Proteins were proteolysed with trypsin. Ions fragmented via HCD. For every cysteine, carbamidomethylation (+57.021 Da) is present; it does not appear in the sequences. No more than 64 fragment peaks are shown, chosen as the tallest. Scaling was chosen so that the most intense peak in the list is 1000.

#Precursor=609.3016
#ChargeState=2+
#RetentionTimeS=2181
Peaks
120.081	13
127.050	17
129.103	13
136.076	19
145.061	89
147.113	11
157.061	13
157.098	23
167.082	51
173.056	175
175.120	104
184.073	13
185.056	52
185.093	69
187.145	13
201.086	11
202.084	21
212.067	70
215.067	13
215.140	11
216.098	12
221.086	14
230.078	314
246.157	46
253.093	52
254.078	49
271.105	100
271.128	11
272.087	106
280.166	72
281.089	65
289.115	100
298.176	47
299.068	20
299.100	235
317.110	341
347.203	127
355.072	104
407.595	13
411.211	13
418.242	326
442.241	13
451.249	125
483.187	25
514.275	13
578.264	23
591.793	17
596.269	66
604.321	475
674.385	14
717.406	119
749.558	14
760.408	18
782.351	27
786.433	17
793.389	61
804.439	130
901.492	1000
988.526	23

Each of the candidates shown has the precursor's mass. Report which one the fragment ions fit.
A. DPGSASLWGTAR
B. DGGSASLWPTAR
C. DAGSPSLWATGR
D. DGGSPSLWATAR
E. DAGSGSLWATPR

Best fit: D
Match counts for b and y ions: 3 for A, 9 for B, 1 for C, 13 for D and 1 for E.

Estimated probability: 0.99
What each peak is: a2 = 145.061, SP-CO internal = 157.098, SP-H2O internal = 167.082, b2 = 173.056, y1 = 175.120, SP internal = 185.093, a3 = 202.084, b3-H2O = 212.067, b3 = 230.078, y2 = 246.157, PSL-H2O internal = 280.166, a4 = 289.115, PSL internal = 298.176, b4-H2O = 299.100, b4 = 317.110, y3 = 347.203, y4 = 418.242, y8-H2O 2+ = 442.241, y8 2+ = 451.249, b6-H2O = 483.187, y10-H2O 2+ = 514.275, b7-H2O = 596.269, y5 = 604.321, y6 = 717.406, b8-H2O = 782.351, y7-H2O = 786.433, y7 = 804.439, y8 = 901.492, y9 = 988.526